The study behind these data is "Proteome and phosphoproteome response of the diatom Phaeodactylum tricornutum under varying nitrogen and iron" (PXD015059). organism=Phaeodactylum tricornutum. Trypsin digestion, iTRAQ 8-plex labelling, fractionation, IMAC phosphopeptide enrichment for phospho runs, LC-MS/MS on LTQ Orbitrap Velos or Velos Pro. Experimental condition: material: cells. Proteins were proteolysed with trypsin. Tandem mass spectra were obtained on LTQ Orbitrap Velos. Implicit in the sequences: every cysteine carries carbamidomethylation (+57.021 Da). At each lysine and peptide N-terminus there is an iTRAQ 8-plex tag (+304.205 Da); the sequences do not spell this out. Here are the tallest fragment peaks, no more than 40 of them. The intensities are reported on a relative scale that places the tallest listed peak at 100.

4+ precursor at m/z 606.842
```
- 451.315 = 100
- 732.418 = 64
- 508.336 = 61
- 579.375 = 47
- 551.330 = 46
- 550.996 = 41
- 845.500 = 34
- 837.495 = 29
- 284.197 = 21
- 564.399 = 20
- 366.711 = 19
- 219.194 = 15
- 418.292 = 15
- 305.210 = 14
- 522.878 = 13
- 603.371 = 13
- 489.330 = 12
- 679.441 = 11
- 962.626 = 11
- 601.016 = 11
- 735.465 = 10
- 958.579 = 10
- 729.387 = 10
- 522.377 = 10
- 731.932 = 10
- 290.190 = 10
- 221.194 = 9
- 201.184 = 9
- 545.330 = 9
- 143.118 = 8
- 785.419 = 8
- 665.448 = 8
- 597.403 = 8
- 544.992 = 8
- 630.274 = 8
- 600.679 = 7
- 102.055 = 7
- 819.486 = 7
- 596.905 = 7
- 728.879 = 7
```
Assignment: LANEIIDTANDIGN[+0.9840]TIK
Certainty: fairly confident, 90%
Runners-up: none
Formula: C91[13C]14H178N26[15N]2O36 | Share of listed intensity explained: 43% | Species: Phaeodactylum tricornutum | Observed mass: 2423.339 Da
Fragment annotation: 451.315 [y1], 564.399 [y2], 665.448 [y3], 837.495 [y5], 418.292 [b1], 489.330 [b2], 603.371 [b3], 732.418 [b4], 845.500 [b5], 958.579 [b6], 819.486 [y5-H2O], 102.055 [imm(E)], 305.210 [tag ion]